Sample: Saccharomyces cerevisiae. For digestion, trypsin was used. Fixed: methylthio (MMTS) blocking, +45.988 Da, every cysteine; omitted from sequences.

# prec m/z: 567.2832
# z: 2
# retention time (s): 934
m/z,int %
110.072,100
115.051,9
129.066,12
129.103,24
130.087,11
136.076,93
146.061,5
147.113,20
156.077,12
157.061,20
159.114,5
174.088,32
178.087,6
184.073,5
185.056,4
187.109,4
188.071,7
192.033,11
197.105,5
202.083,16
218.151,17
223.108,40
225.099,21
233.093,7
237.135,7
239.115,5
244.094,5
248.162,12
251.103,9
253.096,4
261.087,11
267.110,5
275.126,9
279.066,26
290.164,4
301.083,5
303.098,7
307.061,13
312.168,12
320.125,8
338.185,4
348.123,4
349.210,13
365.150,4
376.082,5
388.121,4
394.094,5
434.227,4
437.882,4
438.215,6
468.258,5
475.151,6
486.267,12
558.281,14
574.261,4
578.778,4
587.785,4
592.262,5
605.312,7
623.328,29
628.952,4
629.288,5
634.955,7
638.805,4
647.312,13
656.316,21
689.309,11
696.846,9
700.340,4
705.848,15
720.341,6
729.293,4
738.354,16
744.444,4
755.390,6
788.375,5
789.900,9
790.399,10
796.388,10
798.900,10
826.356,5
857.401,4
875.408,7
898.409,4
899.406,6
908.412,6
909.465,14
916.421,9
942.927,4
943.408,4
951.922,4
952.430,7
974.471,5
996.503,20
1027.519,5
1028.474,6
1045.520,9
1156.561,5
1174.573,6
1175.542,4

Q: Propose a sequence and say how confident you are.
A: HSISFQTDAK
Match probability: 99%

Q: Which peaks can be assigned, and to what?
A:
| m/z | ion |
|---|---|
| 110.07 | imm(H) |
| 129.10 | y1-H2O+ |
| 130.09 | y1-NH3+ |
| 147.11 | y1+ |
| 197.11 | a2+ |
| 218.15 | y2+ |
| 225.10 | b2+ |
| 338.19 | b3+ |
| 434.23 | y4+ |
| 558.28 | p-H2O++ |
| 700.34 | b6+ |
| 796.39 | y7+ |
| 898.41 | b8-H2O+ |
| 909.47 | y8+ |
| 916.42 | b8+ |
| 996.50 | y9+ |

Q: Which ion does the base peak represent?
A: The signal at m/z 110.072 is annotated imm(H): the immonium ion of histidine.

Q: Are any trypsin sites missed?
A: Zero.

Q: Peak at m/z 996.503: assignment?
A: The ion y9+ accounts for m/z 996.503: the last 9 residues (SISFQTDAK), charge 1+.